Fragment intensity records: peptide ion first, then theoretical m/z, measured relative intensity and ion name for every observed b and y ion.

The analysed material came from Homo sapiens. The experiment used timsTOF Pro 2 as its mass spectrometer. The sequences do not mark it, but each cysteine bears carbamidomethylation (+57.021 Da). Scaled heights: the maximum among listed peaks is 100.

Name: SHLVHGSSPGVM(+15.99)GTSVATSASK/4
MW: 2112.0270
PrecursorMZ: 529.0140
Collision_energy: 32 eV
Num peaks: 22
225.098 43 b2
305.182 33 y3
338.182 85 b3
403.201 69 b8(2+)
437.251 48 b4
480.238 79 b10(2+)
493.262 43 y5
528.255 54 y11(2+)
529.773 51 b11(2+)
564.299 45 y6
574.310 16 b5
603.290 82 b12(2+)
606.300 44 y13(2+)
663.367 35 y7
682.325 43 b14(2+)
718.363 30 b7
750.399 100 y8
770.370 48 y17(2+)
805.395 45 b8
908.468 32 y10
959.469 46 b10
1058.538 29 b11

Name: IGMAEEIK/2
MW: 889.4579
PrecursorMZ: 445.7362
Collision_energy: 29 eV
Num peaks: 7
373.190 14 b4
518.282 21 y4
589.319 14 y5
631.276 47 b6
720.360 15 y6
744.360 9 b7
777.381 100 y7

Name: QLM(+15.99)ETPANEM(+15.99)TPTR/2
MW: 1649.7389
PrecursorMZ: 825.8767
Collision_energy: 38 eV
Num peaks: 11
373.219 62 y3
389.185 77 b3
474.267 100 y4
518.228 77 b4
619.276 86 b5
787.365 62 b7
864.388 78 y7
935.425 58 y8
1032.478 49 y9
1133.526 45 y10
1262.568 34 y11

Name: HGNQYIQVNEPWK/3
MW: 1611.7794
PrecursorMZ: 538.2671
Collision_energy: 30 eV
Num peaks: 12
333.192 22 y2
357.172 42 b6(2+)
430.245 62 y3
437.189 100 b4
559.287 24 y4
600.253 42 b5
673.330 63 y5
713.337 45 b6
772.399 35 y6
841.395 21 b7
900.457 57 y7
1013.541 19 y8

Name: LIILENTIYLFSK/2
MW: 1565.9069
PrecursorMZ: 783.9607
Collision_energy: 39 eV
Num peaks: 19
227.175 79 b2
234.145 52 y2
340.259 79 b3
381.213 100 y3
453.344 55 b4
494.297 33 y4
582.386 46 b5
657.361 64 y5
696.429 53 b6
770.445 30 y6
797.477 27 b7
871.492 40 y7
910.561 60 b8
985.535 56 y8
1073.624 31 b9
1114.578 44 y9
1186.708 26 b10
1227.662 43 y10
1340.746 20 y11

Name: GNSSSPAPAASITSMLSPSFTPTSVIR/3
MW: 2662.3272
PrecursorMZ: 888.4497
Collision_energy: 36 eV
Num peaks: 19
387.229 65 y7(2+)
433.168 67 b5
530.221 15 b6
552.806 81 y10(2+)
575.351 50 y5
596.322 100 y11(2+)
601.258 34 b7
672.404 65 y6
718.384 69 y13(2+)
773.452 36 y7
840.385 51 b10
912.482 14 y17(2+)
1032.046 53 y20(2+)
1040.501 38 b12
1104.605 67 y10
1191.637 61 y11
1228.580 38 b14
1472.705 48 b16
1559.737 30 b17

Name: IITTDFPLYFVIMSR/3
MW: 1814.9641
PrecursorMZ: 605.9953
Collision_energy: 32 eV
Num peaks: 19
262.151 51 y2
328.223 37 b3
376.710 46 y6(2+)
393.191 81 y3
458.241 6 y7(2+)
506.276 100 y4
544.298 50 b5
563.310 39 y9(2+)
605.344 90 y5
636.844 24 y10(2+)
691.366 41 b6
752.412 58 y6
788.419 22 b7
901.503 30 b8
915.476 31 y7
1028.560 28 y8
1064.566 26 b9
1125.613 36 y9
1272.681 13 y10

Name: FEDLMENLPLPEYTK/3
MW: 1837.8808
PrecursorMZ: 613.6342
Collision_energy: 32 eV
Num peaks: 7
392.145 60 b3
636.270 62 b5
637.319 100 y5
750.403 91 y6
765.312 74 b6
847.456 56 y7
879.355 33 b7

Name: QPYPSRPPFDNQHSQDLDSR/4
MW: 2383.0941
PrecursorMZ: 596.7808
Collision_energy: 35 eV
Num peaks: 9
262.151 79 y2
365.188 89 b6(2+)
605.289 100 y5
650.309 46 b11(2+)
657.787 49 y11(2+)
733.348 32 y6
820.380 35 y7
906.425 30 y15(2+)
957.438 31 y8